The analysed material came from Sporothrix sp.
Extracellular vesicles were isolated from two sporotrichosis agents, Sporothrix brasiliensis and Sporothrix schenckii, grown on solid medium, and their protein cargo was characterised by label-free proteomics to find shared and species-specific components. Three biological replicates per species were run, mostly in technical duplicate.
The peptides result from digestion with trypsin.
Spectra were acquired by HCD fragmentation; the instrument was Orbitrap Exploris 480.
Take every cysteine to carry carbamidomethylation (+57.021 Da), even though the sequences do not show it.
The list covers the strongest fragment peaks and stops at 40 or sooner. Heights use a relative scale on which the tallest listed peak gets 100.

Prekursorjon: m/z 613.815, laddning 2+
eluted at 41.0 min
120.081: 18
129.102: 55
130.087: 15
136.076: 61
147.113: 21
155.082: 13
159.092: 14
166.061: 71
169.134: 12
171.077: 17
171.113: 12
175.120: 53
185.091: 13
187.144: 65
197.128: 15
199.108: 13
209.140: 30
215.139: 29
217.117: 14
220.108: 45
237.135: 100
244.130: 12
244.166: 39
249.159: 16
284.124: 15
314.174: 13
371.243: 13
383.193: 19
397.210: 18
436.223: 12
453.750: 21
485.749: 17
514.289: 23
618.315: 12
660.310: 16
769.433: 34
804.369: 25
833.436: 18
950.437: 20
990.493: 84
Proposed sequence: VHPLNTESAMK
Chance of being right: 0.75
Close rivals: another sequence or form (0.25)
Measured neutral mass: 1225.615 Da
Annotated peaks: 147.113 = y1+; 436.223 = y4+; 990.493 = y9+; 237.135 = b2+; 129.102 = y1-H2O+; 130.087 = y1-NH3+; 209.140 = a2+